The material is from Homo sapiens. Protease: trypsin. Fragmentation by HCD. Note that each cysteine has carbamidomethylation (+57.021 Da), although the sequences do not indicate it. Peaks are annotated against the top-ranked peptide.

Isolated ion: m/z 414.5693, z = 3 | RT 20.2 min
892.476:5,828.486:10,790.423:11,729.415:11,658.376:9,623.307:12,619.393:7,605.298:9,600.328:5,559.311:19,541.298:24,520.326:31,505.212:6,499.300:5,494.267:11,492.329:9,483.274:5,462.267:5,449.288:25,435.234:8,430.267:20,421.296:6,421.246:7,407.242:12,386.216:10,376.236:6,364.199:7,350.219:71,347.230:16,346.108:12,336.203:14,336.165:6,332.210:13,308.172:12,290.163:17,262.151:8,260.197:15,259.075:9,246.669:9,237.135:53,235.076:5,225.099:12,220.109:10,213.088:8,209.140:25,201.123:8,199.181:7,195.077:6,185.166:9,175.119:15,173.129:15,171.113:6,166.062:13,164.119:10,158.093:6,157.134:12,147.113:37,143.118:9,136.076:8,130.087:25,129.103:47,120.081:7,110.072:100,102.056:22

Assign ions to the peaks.
110.072 immonium H, 350.219 b3+, 129.103 y1-H2O+, 147.113 y1+, 520.326 b5+, 449.288 b4+, 130.087 y1-NH3+, 102.056 immonium E, 430.267 y4-CH4SO+, 559.311 y5-CH4SO+, 347.230 y3+, 260.197 y2+, 336.203 int VHV, 332.210 b3-H2O+, 407.242 int VHVA, 623.307 y5+, 308.172 int HVA, 729.415 y7-CH4SO+, 494.267 y4+, 828.486 y8-CH4SO+, 658.376 y6-CH4SO+, 605.298 y5-H2O+, 185.166 a2+, 492.329 a5+, 619.393 b6+, 421.296 a4+, 892.476 y8+

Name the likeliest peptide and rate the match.
LVHVAVEM[+15.9949]SLK
Match probability: 99%

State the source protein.
ATP-dependent RNA helicase DDX54 (DDX54, Q8TDD1), residues 227 to 237.

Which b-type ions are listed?
b3, b4, b5 and b6.

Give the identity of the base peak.
At m/z 110.072 the ion is immonium H, which denotes the immonium ion of histidine.

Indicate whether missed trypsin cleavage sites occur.
The peptide contains none.